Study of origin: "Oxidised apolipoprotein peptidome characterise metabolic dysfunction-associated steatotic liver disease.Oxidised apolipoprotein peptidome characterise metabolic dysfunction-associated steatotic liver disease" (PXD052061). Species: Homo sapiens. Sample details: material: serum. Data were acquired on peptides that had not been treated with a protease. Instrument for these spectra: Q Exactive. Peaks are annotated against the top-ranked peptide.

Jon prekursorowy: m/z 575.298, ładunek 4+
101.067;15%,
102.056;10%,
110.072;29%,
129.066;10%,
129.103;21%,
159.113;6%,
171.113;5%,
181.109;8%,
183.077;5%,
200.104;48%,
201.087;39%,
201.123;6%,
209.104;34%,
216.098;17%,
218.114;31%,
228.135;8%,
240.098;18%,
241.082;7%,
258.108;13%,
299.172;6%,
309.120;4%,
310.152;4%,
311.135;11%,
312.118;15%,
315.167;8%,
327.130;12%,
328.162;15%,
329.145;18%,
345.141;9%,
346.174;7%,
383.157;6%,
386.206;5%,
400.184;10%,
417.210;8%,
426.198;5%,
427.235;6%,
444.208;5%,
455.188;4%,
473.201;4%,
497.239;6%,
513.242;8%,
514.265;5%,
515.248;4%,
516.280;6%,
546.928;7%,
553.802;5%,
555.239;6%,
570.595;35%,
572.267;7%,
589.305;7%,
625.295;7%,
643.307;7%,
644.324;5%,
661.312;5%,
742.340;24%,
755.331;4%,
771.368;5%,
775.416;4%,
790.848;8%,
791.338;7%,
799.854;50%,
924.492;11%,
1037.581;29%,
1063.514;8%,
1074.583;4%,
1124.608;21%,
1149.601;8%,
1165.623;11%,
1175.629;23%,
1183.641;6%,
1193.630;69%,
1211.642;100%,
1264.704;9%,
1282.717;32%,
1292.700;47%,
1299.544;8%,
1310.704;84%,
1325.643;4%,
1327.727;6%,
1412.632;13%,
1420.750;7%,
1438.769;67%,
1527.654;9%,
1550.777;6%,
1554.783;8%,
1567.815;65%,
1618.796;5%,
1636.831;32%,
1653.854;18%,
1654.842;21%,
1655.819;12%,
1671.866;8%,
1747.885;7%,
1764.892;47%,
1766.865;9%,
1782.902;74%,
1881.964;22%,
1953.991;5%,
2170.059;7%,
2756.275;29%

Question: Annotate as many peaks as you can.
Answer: 218.114 y2 +QA | 346.174 y3 +Q | 417.210 y4 +A | 516.280 y5 +V | 209.104 b2 +HA | 310.152 b3 +T | 427.235 b8^2+ | 924.492 b9 +A | 1037.581 b10 +L | 1124.608 b11 +S | 1211.642 b12 +S | 1310.704 b13 +V | 1438.769 b14 +Q | 1567.815 b15 +E | 1654.842 b16 +S | 1782.902 b17 +Q | 1881.964 b18 +V | 200.104 y2-H2O | 201.087 y2-NH3 | 328.162 y3-H2O | 329.145 y3-NH3 | 400.184 y4-NH3 | 553.802 b11-H2O^2+ | 1193.630 b12-H2O | 1292.700 b13-H2O | 1420.750 b14-H2O | 1550.777 b15-NH3 | 1636.831 b16-H2O | 1764.892 b17-H2O | 181.109 a2 | 1183.641 a12 | 1282.717 a13 | 171.113 internal VA | 201.123 internal LS | 216.098 internal SQ | 228.135 internal VQ | 240.098 internal QE-H2O | 258.108 internal QE | 299.172 internal QVA | 315.167 internal AKD | 327.130 internal QES-H2O | 345.141 internal QES | 386.206 internal AKDA | 444.208 internal SVQE | 473.201 internal QESQ | 102.056 immonium E | 110.072 immonium H

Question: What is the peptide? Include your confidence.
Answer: HATKTAKDALSSVQESQVAQQA (high)

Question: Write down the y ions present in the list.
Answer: y2, y3, y4 and y5.

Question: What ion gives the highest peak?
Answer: It is b12 at m/z 1211.642: the first 12 residues (HATKTAKDALSS), charge 1+.

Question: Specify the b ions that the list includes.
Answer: b2, b3, b8, b9, b10, b11, b12, b13, b14, b15, b16, b17 and b18.

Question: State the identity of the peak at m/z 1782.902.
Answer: The ion at m/z 1782.902 is b17, corresponding to the first 17 residues (HATKTAKDALSSVQESQ), charge 1+.